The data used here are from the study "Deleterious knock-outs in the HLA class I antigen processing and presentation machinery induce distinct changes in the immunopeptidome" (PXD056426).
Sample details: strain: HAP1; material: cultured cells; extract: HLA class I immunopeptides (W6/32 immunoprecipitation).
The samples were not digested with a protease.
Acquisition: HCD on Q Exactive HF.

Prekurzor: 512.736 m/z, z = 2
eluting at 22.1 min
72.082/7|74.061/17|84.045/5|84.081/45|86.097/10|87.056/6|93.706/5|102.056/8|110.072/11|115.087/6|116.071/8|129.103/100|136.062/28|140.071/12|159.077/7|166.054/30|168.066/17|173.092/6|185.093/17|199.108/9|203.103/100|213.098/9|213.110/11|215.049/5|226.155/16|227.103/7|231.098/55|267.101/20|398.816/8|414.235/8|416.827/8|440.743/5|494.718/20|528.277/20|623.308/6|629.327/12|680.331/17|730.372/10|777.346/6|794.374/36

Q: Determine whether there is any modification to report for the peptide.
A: Yes, it has oxidation on M9.

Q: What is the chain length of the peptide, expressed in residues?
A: Residue count: 9.

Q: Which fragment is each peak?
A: 166.054 (y1 +M[Oxidation]), 267.101 (y2 +T), 623.308 (y5 +DKI), 680.331 (y6 +G), 794.374 (y7 +N), 231.098 (b2 +TE), 730.372 (y7-CH4SO), 777.346 (y7-NH3), 74.061 (a1), 203.103 (a2), 414.235 (GDKI internal), 84.045 (imm(E-H2O)), 84.081 (imm(K-NH3)), 86.097 (imm(L/I)), 87.056 (imm(N)), 102.056 (imm(E))

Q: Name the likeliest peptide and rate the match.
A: TENGDKITM[Oxidation], 0.99